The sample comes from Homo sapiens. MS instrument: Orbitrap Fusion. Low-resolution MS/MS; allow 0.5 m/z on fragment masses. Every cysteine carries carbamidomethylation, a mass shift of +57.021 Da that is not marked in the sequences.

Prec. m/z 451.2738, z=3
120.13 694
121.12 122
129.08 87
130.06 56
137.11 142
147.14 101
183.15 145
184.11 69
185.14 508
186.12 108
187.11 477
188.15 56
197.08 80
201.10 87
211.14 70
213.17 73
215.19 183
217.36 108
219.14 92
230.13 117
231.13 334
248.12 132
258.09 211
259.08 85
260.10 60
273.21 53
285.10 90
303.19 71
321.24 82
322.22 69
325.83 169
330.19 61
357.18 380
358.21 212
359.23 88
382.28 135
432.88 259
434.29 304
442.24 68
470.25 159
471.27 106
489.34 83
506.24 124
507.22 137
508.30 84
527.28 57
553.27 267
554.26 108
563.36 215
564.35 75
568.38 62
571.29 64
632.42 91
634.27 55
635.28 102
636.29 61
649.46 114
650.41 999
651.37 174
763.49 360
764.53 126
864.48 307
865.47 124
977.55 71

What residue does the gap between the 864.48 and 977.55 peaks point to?
Gap: 113.07 | Match: leucine or isoleucine (L/I) | Residue mass: 113.08

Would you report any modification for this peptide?
Yes: a heavy SILAC label on K10 and a heavy SILAC label on R11.

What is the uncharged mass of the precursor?
Using (m/z − 1.00728) × 3, the mass is 1350.800 Da.

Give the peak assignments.
185.14  y1+
321.24  y2+
434.29  y3+
563.36  y4+
650.41  y5+
325.83  y5++
763.49  y6+
382.28  y6++
864.48  y7+
432.88  y7++
977.55  y8+
489.34  y8++
303.19  y2-H2O+
632.42  y5-H2O+
258.09  b2-H2O+
357.18  b3-H2O+
470.25  b4-H2O+
571.29  b5-H2O+
248.12  a2+
120.13  Imm-F
564.35  y4+ iso1
651.37  y5+ iso1
764.53  y6+ iso1
865.47  y7+ iso1

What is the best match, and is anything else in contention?
QFVLTLSELK(+8)R(+10) (secure)

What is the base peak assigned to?
m/z 650.41 is y5+: the last 5 residues (SELKR), charge 1+.